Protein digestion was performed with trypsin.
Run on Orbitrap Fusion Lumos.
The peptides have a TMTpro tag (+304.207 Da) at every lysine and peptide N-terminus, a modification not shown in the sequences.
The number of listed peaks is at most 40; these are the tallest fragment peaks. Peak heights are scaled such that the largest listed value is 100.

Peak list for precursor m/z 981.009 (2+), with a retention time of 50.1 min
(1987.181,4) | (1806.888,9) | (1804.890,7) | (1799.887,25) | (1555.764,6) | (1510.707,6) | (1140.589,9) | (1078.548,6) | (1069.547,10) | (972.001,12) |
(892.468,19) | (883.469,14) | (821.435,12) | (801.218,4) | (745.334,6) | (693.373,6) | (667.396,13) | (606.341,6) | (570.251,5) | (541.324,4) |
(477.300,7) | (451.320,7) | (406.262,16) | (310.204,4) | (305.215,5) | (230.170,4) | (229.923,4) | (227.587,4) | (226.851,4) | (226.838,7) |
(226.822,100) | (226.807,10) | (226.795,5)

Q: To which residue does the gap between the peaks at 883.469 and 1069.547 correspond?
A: The two peaks differ by 186.078; this matches tryptophan (W), residue mass 186.079.

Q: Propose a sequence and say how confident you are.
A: {"TAESQAWSESEK": 0.99}

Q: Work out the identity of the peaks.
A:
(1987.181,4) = ? | (1806.888,9) = ? | (1804.890,7) = ? | (1799.887,25) = ? | (1555.764,6) = y_11 | (1510.707,6) = b_11 | (1140.589,9) = y_7 | (1078.548,6) = b_7 | (1069.547,10) = y_6 | (972.001,12) = precursor-H2O++ |
(892.468,19) = b_6 | (883.469,14) = y_5 | (821.435,12) = b_5 | (801.218,4) = ? | (745.334,6) = ? | (693.373,6) = b_4 | (667.396,13) = y_3 | (606.341,6) = b_3 | (570.251,5) = ? | (541.324,4) = ? |
(477.300,7) = b_2 | (451.320,7) = y_1 | (406.262,16) = b_1 | (310.204,4) = ? | (305.215,5) = cleaved tag | (230.170,4) = ? | (229.923,4) = ? | (227.587,4) = ? | (226.851,4) = ? | (226.838,7) = ? |
(226.822,100) = ? | (226.807,10) = ? | (226.795,5) = ?